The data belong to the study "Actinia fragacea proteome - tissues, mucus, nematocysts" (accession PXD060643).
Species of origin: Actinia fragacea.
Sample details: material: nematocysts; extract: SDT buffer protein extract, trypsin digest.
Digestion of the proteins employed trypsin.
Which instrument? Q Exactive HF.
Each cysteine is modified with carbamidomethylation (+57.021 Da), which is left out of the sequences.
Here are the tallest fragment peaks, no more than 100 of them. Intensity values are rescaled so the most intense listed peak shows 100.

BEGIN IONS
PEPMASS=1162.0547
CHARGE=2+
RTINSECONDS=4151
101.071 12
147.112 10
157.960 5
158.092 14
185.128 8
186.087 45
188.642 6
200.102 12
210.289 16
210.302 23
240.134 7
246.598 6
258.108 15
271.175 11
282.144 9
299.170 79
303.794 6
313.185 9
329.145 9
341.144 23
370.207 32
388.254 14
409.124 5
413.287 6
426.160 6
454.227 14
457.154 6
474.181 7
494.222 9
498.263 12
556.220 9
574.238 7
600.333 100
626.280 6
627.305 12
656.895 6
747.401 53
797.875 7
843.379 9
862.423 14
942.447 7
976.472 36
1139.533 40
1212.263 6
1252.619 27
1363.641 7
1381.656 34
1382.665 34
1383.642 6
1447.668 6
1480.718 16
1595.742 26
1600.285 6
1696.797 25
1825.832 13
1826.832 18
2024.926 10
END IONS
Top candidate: NALAQETDVELYNDFPDQIK
Probability: 99%
Could also be: n/a
Molecular formula: C102H155N25O37
Monoisotopic mass: 2322.1016 Da
Precursor error: -2.9 ppm
Bond coverage: 16 of 19
Protein match: Ras-related protein Rab-7a (LOC116301417, A0A6P8IIF8)
Measured neutral mass: 2322.095 Da
Residues the ladder does not order: N1-A2, P16-D17, Q18-I19
Assignments: 600.333 = y5+ | 299.170 = b3+ | 747.401 = y6+ | 186.087 = b2+ | 1139.533 = y9+ | 976.472 = y8+ | 1382.665 = y11+ isotope | 1381.656 = y11+ | 370.207 = b4+ | 1252.619 = y10+ | 1595.742 = y13+ | 1696.797 = y14+ | 341.144 = internal PDQ | 1826.832 = y15+ isotope | 1480.718 = y12+ | 258.108 = internal QE | 388.254 = y3+ | 158.092 = a2+ | 454.227 = internal PDQI | 862.423 = y7+ | 1825.832 = y15+ | 101.071 = imm(Q) | 498.263 = b5+ | 627.305 = b6+ | 200.102 = internal AQ | 271.175 = a3+ | 147.112 = y1+ | 2024.926 = y17+ | 843.379 = b8+ | 329.145 = internal AQE | 313.185 = internal LAQ | 282.144 = b3-NH3+ | 185.128 = internal AL | 942.447 = b9+ | 1363.641 = y11-H2O+ | 474.181 = internal QETD